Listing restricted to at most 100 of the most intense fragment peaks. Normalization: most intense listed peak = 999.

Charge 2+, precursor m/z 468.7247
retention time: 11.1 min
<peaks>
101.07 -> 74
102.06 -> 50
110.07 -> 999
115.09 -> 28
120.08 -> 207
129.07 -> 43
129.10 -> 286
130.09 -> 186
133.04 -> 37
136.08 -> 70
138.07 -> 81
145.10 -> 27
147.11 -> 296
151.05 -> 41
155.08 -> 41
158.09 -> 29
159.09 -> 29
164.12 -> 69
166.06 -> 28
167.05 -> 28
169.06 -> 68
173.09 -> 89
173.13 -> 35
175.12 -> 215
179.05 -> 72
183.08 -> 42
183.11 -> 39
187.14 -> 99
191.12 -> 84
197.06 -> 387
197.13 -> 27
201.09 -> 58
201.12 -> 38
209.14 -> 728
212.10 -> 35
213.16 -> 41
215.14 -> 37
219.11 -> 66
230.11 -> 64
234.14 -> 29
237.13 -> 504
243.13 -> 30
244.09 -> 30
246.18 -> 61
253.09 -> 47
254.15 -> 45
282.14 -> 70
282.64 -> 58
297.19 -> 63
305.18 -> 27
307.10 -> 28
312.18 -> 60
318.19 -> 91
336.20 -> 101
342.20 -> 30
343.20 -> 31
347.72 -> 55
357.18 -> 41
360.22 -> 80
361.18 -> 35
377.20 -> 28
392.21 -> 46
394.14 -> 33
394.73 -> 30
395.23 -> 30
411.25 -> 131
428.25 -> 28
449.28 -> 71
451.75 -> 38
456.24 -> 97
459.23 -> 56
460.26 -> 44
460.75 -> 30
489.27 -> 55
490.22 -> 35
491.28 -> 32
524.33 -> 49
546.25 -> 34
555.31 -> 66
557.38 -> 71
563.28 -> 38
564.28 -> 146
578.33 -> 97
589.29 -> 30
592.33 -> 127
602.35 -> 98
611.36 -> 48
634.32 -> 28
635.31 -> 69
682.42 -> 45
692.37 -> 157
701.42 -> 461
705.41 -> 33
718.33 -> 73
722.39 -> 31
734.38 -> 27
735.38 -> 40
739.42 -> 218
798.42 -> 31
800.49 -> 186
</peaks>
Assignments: 175.12 = y1 | 361.18 = y3 | 490.22 = y4 | 589.29 = y5 | 718.33 = y6 | 219.11 = b2 | 158.09 = y1-NH3 | 191.12 = a2 | 102.06 = E immonium | 120.08 = F immonium
Candidate peptides: {"FAEVEGER": "90%"}
Formula: C40H61N11O15; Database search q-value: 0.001; Neutral mass: 935.435 Da; Residues whose order the peaks leave open: F1-A2, G6-E7
Likely also present: HVVLENVK (2+, m/z 469.28): 147.11 = y1 | 237.13 = b2 | 246.18 = y2 | 336.20 = b3 | 360.22 = y3 | 449.28 = b4 | 489.27 = y4 | 578.33 = b5 | 602.35 = y5 | 692.37 = b6 | 701.42 = y6 | 800.49 = y7

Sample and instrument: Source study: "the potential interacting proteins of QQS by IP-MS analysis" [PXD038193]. Organism(s): Arabidopsis thaliana. Sample conditions: material: anthers; time: flower stage 12-15; genotype: QQS overexpression (35S:QQS-Flag); extract: anti-FLAG immunoprecipitation. Proteolysis: trypsin. Instrument used: LTQ. Fragmentation used: HCD.